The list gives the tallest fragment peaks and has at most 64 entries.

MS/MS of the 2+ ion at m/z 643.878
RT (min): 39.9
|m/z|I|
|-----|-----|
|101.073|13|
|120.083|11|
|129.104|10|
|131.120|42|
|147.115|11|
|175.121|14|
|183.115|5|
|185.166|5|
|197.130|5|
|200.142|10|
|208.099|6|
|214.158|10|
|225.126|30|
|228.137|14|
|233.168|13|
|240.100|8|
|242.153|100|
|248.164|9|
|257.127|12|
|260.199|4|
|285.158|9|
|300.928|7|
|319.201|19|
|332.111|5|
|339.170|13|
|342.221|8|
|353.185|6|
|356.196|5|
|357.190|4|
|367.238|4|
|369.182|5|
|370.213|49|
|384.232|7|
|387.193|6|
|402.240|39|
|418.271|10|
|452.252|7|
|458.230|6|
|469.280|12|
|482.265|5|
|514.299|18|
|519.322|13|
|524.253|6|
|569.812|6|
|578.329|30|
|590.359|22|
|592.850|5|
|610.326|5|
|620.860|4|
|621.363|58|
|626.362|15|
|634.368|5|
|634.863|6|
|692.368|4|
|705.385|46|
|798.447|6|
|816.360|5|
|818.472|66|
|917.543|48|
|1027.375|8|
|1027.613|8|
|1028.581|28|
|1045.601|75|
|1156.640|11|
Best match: IQQVIDATVATK
Posterior probability: 99%
PTMs: none | Elemental formula: C56H99N15O19 | Theoretical neutral mass: 1285.7242 Da | Intensity explained: 66% | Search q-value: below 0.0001 | Measured neutral mass: 1285.741 Da | Order not shown by the fragments: I1-Q2
Peak identities: 101.073: immonium Q | 129.104: y1-18 | 147.115: y1 | 200.142: internal QV-28 | 214.158: a2 | 225.126: b2-17 | 228.137: internal QV | 242.153: b2 | 248.164: y2 | 257.127: internal QQ | 319.201: y3 | 342.221: a3 | 353.185: b3-17 | 356.196: internal QQV | 370.213: b3 | 387.193: internal DATV | 418.271: y4 | 452.252: b4-17 | 469.280: b4 | 514.299: y10-18(2+) | 519.322: y5 | 578.329: y11-18(2+) | 590.359: y6 | 705.385: y7 | 818.472: y8 | 917.543: y9 | 1028.581: y10-17 | 1045.601: y10 | 1156.640: y11-17

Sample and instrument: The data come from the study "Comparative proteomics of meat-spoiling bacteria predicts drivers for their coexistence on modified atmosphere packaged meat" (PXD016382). The sample: material: bacterial cells; medium: meat simulation medium; time: exponential growth phase. Protease: trypsin. Acquired on Q Exactive HF-X with HCD.